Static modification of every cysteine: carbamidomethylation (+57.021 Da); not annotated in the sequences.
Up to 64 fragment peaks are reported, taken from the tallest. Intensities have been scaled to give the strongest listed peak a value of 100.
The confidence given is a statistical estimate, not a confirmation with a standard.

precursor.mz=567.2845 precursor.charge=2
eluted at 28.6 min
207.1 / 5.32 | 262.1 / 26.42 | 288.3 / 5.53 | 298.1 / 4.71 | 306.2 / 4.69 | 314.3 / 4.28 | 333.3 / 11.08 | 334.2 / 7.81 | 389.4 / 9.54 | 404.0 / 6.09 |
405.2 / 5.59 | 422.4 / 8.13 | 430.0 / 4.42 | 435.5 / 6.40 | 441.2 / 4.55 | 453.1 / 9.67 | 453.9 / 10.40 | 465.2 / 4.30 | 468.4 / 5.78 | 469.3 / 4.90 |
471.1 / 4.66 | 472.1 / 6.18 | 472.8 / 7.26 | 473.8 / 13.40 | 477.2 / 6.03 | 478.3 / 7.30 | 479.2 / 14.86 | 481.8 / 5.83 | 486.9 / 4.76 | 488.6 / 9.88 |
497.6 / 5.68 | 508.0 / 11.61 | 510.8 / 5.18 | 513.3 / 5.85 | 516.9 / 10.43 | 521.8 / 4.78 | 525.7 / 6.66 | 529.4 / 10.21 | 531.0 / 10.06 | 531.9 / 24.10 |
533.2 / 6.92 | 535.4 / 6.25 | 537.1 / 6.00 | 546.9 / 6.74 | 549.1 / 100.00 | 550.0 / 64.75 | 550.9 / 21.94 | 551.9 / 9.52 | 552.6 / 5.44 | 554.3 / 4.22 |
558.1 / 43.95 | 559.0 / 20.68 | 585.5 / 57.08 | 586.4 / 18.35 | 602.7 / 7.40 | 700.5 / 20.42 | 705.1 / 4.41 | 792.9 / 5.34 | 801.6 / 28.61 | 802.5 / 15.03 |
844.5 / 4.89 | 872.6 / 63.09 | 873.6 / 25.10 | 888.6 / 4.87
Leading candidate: TCATDPVTLR (confidence 99%)
Mass error: -0.2 ppm | Share of listed intensity explained: 41% | Bonds covered: 8 of 9 | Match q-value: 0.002 | Source protein: Zinc finger protein (ACA1_066080, L8GXW3) | Protein positions: 21-30 | Neutral mass: 1132.554 Da | Peptide ends: one end was not made by the enzyme | Stretches of unproven order: L9-R10
Annotation:
- y8, 872.6
- y5, 585.5
- precursor-H2O++, 558.1
- y7, 801.6
- b2, 262.1
- y8 isotope, 873.6
- y6, 700.5
- y5 isotope, 586.4
- y7 isotope, 802.5
- y9-H2O++, 508.0
- b3, 333.3
- y9++, 516.9
- y4, 488.6
- y3, 389.4
- y2, 288.3

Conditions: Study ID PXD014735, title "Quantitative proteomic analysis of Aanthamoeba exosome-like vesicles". Species: Acanthamoeba castellanii. Conditions of this sample: strain: ATCC 30010; material: extracellular vesicles from culture supernatant; medium: PYG medium (proteose peptone yeast extract glucose); extract: exosome-like vesicle protein, trypsin digest, desalted. The proteins underwent trypsin digestion. MS/MS on LTQ Orbitrap, fragmentation by CID. Fragment m/z values are accurate only to about 0.5.